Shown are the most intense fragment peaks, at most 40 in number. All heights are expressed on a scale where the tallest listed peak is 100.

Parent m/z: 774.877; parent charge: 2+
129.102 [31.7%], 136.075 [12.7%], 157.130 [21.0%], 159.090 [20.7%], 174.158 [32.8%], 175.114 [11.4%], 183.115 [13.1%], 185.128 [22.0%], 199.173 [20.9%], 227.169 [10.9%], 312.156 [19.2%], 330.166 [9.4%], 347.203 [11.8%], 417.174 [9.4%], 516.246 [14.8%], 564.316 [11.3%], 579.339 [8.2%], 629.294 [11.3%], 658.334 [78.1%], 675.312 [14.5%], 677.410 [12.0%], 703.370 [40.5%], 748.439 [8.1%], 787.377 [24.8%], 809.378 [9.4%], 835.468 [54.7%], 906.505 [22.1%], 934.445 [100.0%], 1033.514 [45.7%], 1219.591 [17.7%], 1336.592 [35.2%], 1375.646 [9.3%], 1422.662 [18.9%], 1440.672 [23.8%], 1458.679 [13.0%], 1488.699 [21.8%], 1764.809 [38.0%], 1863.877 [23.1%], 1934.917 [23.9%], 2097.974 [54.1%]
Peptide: VTEWVFEPSPAMR
Assignment confidence: 0.90
Modified residues: none; Formula: C71H105N17O20S; Calculated monoisotopic mass: 1547.7442 Da; Matched intensity: 36%; Backbone bonds with an ion: 5 of 12; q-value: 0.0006; Neutral mass: 1547.739 Da; Residues the ladder does not order: V1-E3, P8-R13
Interpreted peaks:
immonium W: 159.090
b2-H2O+: 183.115
b3-H2O+: 312.156
b3+: 330.166
internal TEW: 417.174
b4+: 516.246
y6+: 658.334
y7+: 787.377
y8+: 934.445
y9+: 1033.514
y10+: 1219.591

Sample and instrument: The peptides result from digestion with trypsin.